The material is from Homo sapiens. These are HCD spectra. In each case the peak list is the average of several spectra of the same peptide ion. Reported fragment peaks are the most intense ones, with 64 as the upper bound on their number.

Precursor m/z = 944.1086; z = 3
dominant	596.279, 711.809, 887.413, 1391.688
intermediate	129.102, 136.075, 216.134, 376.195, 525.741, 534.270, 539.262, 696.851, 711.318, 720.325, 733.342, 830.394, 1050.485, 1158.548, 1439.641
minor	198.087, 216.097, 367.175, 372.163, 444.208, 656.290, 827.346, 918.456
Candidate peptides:
* PSPSRGRHESGSRQSSSYGPHGYGSGR 0.90
Monoisotopic mass: 2829.3040 Da; Intensity explained: 79%; Bonds covered: 9 of 26; From protein: Hornerin (HRNR, Q86YZ3); Protein's organism: Homo sapiens; Residues the ladder does not order: P1-R13, G24-R27
Peaks accounted for: 376.195 y4+; 539.262 y5+; 596.279 y6+; 733.342 y7+; 367.175 y7++; 830.394 y8+; 887.413 y9+; 444.208 y9++; 1050.485 y10+; 525.741 y10++; 656.290 y13++; 1439.641 y14+; 720.325 y14++; 1391.688 b13+; 711.318 y14-H2O++; 711.809 y14-NH3++; 198.087 QS-H2O internal; 216.097 QS internal; 136.075 immonium Y